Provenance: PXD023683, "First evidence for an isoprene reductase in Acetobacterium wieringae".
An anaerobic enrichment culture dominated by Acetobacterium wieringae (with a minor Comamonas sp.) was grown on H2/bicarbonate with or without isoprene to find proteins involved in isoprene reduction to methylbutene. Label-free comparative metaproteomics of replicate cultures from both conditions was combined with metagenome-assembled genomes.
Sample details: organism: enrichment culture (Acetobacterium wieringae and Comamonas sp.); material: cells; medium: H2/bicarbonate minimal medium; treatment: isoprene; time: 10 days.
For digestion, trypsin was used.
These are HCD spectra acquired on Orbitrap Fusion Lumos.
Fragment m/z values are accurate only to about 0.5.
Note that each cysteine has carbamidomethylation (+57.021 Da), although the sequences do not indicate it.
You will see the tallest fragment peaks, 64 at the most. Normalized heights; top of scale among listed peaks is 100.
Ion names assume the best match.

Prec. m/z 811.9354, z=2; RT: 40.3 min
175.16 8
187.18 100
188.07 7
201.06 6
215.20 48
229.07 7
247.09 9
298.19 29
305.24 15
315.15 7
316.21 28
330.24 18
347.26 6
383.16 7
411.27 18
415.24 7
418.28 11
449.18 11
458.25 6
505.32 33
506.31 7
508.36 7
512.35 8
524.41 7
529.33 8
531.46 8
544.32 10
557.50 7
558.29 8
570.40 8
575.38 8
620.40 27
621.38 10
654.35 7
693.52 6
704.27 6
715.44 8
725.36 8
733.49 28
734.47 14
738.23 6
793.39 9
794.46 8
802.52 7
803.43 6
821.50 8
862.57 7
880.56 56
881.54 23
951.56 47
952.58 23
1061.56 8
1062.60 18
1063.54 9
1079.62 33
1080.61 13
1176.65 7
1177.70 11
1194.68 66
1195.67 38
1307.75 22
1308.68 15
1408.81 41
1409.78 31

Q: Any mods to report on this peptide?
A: No, nothing to report.

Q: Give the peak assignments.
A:
187.18  a2
215.20  b2
298.19  b3-H2O
305.24  y3
316.21  b3
411.27  b4-H2O
418.28  y4
505.32  y5
506.31  y5 13C
531.46  y10-H2O²⁺
544.32  b5
620.40  y6
621.38  y6 13C
715.44  y7-H2O or a7
725.36  b7-H2O
733.49  y7
734.47  y7 13C
880.56  y8
881.54  y8 13C
951.56  y9
952.58  y9 13C
1061.56  y10-H2O
1062.60  y10-NH3
1063.54  y10-NH3 13C
1079.62  y10
1080.61  y10 13C
1176.65  y11-H2O
1177.70  a11 or y11-NH3
1194.68  y11
1195.67  y11 13C
1307.75  y12
1308.68  y12 13C
1408.81  y13
1409.78  y13 13C

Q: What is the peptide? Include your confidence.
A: TITLDQAFIDSLGTK (99%)

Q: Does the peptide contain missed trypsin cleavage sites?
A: None present.

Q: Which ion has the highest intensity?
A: m/z 187.18: a2, the first 2 residues (TI), charge 1+, minus CO.